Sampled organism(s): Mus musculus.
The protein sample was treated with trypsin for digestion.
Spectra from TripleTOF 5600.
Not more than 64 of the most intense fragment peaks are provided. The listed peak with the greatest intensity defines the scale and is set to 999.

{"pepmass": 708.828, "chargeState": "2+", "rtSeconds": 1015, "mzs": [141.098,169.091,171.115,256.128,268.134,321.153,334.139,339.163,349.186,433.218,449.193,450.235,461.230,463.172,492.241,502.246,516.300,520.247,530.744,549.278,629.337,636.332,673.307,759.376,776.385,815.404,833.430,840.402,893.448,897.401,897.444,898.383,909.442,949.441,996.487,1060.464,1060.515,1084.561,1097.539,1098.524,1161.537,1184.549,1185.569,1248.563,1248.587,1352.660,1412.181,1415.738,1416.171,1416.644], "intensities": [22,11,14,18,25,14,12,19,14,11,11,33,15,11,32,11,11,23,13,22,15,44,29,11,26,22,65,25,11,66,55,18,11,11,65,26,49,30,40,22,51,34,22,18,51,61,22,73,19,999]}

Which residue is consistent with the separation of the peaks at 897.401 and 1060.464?
The match is tyrosine (Y): gap 163.063, residue mass 163.063.

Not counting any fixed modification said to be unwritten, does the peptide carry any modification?
Yes, this peptide carries oxidation on M8.

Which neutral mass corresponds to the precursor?
M = (m/z − 1.00728) × 2 = 1415.641 Da.

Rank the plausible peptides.
APSTYGGM[Oxidation]SVTSSR
Reliability: 99%
Other contenders: none close

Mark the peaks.
349.186 → y3+
450.235 → y4+
636.332 → y6+
840.402 → y8+
897.401 → y9+
1060.464 → y10+
530.744 → y10++
1161.537 → y11+
1248.563 → y12+
673.307 → y13++
256.128 → b3+
520.247 → b5+
996.487 → y10-CH4SO+
339.163 → b4-H2O+
1416.644 → p+

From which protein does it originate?
Keratin, type I cytoskeletal 14 (Krt14, Q61781), residues 38 to 51.

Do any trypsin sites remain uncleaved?
Zero missed sites.